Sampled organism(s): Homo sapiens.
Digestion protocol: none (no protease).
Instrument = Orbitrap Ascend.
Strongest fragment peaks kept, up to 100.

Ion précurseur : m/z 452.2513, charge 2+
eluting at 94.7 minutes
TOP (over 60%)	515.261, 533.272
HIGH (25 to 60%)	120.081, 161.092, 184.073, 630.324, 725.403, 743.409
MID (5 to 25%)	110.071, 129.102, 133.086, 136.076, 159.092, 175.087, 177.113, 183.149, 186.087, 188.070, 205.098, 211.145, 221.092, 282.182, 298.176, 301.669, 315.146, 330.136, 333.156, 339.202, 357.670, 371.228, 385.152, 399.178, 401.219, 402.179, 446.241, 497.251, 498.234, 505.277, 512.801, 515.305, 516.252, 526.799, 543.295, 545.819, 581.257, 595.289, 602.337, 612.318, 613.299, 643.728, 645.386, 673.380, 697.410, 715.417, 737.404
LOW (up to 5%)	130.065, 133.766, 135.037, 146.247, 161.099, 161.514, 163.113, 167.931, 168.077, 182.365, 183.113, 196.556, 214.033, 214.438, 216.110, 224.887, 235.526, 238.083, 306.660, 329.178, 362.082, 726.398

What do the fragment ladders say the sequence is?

In neutral form, the 2+ precursor at m/z 452.2513 has a mass of 902.488 Da.

b series, N-terminal residue first, counted from a proton (1.007):
b2 186.087: +185.080 = a mass that would fit A + N, or G + Q
b3 333.156: +147.069 = F
b4 446.241: +113.085 = L/I
b5 533.272: +87.031 = S
b6 630.324: +97.052 = P
b7 743.409: +113.085 = L/I
MH+ minus water minus the last b ion: 142.08 = possibly A + A

From these steps alone: [185.080 Da]FLSPL[142.08 Da]. L is written for L/I.

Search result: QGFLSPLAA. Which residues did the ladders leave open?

185.080 Da is QG, whose residues add up to 185.080.
142.08 Da is AA, whose residues add up to 142.074.
The peptide's calculated mass is 902.486 Da.

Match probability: 0.99
Labelled peaks:
imm(F): 120.081
y2: 161.092
b2-18: 168.077
internal-PL-28: 183.149
b2: 186.087
internal-GF: 205.098
internal-PL: 211.145
internal-PLA: 282.182
internal-LSP: 298.176
b3-18: 315.146
b3: 333.156
y4: 371.228
b4: 446.241
a5: 505.277
b5-18: 515.261
b5: 533.272
b6-18: 612.318
b6-17: 613.299
b6: 630.324
a7: 715.417
b7-18: 725.403
b7: 743.409